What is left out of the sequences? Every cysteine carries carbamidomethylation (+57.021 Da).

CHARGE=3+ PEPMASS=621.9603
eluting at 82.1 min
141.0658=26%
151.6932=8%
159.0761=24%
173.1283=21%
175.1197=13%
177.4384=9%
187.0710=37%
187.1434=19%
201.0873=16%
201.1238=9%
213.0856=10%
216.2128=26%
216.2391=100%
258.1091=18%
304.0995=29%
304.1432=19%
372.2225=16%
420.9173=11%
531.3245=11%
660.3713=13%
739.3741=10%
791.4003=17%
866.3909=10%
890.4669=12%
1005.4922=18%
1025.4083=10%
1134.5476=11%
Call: ADAEETLEDVMEEVRK
Probability correct: 0.99
Calculated monoisotopic mass: 1862.8568 Da | Precursor error: +1.2 ppm | Share of listed intensity explained: 33% | Bond coverage: 9 of 15 | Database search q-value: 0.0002 | From protein: LMBR1 domain containing 2 (LMBRD2, F1N242) | Precursor neutral mass: 1862.859 Da
Peaks accounted for:
187.0710 b2
159.0761 a2
1005.4922 y8
258.1091 b3
791.4003 y6
660.3713 y5
890.4669 y7
531.3245 y4
1134.5476 y9
739.3741 y12^2

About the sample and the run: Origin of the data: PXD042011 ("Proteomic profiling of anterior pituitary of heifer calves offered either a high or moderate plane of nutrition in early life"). The origin of the sample is Bos taurus. Experimental condition: material: anterior pituitary; time: 21 weeks of age. Proteolytic enzyme: trypsin. MS2 spectra: HCD, acquired on Q Exactive HF.